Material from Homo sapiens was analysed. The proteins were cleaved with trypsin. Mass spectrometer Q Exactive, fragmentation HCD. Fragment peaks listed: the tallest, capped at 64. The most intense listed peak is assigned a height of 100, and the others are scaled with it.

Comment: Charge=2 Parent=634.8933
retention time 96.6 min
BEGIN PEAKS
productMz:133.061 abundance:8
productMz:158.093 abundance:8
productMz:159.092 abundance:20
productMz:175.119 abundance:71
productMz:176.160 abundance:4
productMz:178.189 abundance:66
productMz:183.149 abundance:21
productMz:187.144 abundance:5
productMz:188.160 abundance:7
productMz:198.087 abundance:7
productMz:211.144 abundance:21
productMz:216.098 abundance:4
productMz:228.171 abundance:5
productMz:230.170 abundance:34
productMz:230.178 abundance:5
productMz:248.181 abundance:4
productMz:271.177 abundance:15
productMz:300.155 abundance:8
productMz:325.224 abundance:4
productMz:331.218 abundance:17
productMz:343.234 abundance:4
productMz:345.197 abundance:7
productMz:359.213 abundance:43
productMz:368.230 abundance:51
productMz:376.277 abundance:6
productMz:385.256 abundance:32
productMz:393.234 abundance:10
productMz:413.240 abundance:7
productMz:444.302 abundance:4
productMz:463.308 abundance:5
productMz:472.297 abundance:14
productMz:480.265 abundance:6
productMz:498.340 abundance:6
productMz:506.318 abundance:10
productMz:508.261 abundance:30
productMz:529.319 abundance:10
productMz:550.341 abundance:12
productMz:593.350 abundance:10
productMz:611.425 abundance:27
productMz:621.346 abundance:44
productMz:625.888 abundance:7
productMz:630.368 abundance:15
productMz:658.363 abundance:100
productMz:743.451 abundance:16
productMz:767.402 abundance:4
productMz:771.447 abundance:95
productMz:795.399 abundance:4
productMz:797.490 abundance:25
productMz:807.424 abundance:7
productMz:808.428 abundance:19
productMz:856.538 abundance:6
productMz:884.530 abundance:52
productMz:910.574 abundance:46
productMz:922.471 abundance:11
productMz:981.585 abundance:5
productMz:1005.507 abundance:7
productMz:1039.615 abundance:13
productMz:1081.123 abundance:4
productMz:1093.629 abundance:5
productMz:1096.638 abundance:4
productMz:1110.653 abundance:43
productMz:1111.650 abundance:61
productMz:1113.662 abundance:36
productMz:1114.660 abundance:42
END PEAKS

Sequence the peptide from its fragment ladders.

The 2+ precursor ion, m/z 634.8933, has neutral mass 1267.772 Da.

Start at 19.018 (water plus a proton) and follow the y series from the C-terminus:
y1 175.119: +156.101 = R
y3 385.256: +210.137 = a gap (could be L/I + P, in either order)
y4 498.340: +113.084 = L/I
y5 611.425: +113.085 = L/I
y? 797.490: +186.065 = a gap (could be W, or A + D, or E + G, in either order)
y? 910.574: +113.084 = L/I
The last y ion falls 358.21 short of MH+, which corresponds to E with the terminal +229.16

b ions in order from the N-terminus, measured from a proton (1.007):
b1 359.213: +358.206 = E with the terminal +229.16
b2 472.297: +113.084 = L/I
b3 529.319: +57.022 = G
b4 658.363: +129.044 = E
b5 771.447: +113.084 = L/I
b6 884.530: +113.083 = L/I
b7 981.585: +97.055 = P
The last b ion falls 269.18 short of MH+ minus water, which corresponds to a gap (could be L/I + R, in either order)

Between the cleavages of b 981.585 and y 175.119, by the precursor mass: 113.08 = L/I

The match is (tmt)-ELGELIPLR (calculated mass 1267.770 Da). These steps cannot tell L from I.

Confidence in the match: very high
Peaks accounted for: [(158.093, "y1-NH3"), (175.119, "y1"), (183.149, "internal-IP-CO"), (211.144, "internal-IP"), (230.170, "cleaved tag"), (271.177, "y2-NH3"), (300.155, "internal-LGE"), (331.218, "a1"), (359.213, "b1"), (368.230, "y3-NH3"), (385.256, "y3"), (413.240, "internal-LGEL"), (444.302, "a2"), (472.297, "b2"), (498.340, "y4"), (529.319, "b3"), (611.425, "y5"), (625.888, "p-H2O²⁺"), (630.368, "a4"), (658.363, "b4"), (743.451, "a5"), (771.447, "b5"), (797.490, "y7"), (856.538, "a6"), (884.530, "b6"), (910.574, "y8"), (981.585, "b7")]